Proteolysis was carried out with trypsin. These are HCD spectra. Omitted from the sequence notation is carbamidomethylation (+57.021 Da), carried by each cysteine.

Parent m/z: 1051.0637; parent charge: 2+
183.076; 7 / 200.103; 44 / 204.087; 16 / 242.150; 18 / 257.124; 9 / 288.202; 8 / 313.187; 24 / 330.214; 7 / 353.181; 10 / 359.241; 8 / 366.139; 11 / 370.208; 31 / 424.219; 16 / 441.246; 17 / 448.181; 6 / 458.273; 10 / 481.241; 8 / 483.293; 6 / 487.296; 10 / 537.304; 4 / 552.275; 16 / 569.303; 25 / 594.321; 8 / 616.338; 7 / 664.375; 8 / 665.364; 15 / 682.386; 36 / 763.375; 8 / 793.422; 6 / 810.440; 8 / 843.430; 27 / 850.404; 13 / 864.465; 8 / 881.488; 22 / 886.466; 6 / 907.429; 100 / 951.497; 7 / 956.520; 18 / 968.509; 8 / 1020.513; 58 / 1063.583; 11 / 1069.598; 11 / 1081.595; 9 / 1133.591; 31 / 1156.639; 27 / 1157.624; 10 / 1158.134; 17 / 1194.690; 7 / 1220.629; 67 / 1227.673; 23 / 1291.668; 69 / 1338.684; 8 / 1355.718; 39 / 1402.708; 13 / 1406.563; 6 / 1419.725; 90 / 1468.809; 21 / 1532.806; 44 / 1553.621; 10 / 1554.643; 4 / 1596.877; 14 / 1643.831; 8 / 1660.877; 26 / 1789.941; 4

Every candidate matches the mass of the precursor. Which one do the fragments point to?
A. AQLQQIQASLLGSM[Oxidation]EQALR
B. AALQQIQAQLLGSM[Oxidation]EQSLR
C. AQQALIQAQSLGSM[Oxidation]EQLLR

A; AQLQQIQASLLGSM[Oxidation]EQALR.

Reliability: 0.99
Explained peaks: b2-NH3 = 183.076, b2 = 200.103, int QL = 242.150, int QQ = 257.124, y2 = 288.202, b3 = 313.187, y3 = 359.241, int QLQ = 370.208, b4-NH3 = 424.219, b4 = 441.246, int LQQI = 483.293, y4 = 487.296, b5-NH3 = 552.275, b5 = 569.303, y5 = 616.338, b6-H2O = 664.375, b6-NH3 = 665.364, b6 = 682.386, y6 = 763.375, b7-NH3 = 793.422, b7 = 810.440, y8-CH4SO = 843.430, y7 = 850.404, b8-NH3 = 864.465, b8 = 881.488, y8 = 907.429, y17^2 = 951.497, y9-CH4SO = 956.520, b9 = 968.509, y9 = 1020.513, b10-H2O = 1063.583, y10-CH4SO = 1069.598, b10 = 1081.595, y10 = 1133.591, b11 = 1194.690, y11 = 1220.629, y12-CH4SO = 1227.673, y12 = 1291.668, y13-CH4SO = 1355.718, y13-NH3 = 1402.708, y13 = 1419.725, y14-CH4SO = 1468.809, y14 = 1532.806, y15-CH4SO = 1596.877, y15-NH3 = 1643.831, y15 = 1660.877